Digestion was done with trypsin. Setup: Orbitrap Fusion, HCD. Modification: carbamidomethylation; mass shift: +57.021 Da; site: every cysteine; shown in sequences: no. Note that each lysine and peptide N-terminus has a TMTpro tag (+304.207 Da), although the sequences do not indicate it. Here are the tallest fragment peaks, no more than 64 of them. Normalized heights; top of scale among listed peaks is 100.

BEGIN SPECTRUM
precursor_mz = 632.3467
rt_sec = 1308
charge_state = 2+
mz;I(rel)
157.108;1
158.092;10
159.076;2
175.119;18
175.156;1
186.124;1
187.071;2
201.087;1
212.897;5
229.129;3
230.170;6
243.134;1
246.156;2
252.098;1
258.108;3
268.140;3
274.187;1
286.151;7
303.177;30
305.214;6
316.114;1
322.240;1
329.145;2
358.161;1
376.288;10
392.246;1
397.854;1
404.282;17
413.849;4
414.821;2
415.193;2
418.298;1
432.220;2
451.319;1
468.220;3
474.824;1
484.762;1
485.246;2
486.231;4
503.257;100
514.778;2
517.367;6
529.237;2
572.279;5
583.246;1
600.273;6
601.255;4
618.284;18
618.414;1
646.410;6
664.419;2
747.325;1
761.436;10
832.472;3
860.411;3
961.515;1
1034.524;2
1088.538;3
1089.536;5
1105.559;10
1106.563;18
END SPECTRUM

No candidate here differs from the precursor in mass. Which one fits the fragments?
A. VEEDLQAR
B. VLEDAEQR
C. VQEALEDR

Answer: B
For the b and y ions, the match counts are 4 for A, 13 for B and 3 for C.

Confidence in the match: 99%
Fragment ions:
y4: 503.26
y2: 303.18
y1: 175.12
y5: 618.28
b1: 404.28
b4: 761.44
a1: 376.29
y1-NH3: 158.09
y2-NH3: 286.15
intact tag: 305.21
b2: 517.37
b3: 646.41
y5-H2O: 600.27
y4-NH3: 486.23
y5-NH3: 601.26
y7: 860.41
internal EQ: 258.11
b5: 832.47
y3: 432.22
y3-NH3: 415.19
y4-H2O: 485.25
internal AEQ: 329.15
internal DA: 187.07
internal DA-CO: 159.08
b6: 961.52
y1-H2O: 157.11
internal AE: 201.09
y6: 747.33
a3: 618.41
internal EDA: 316.11
internal LE: 243.13
internal LED: 358.16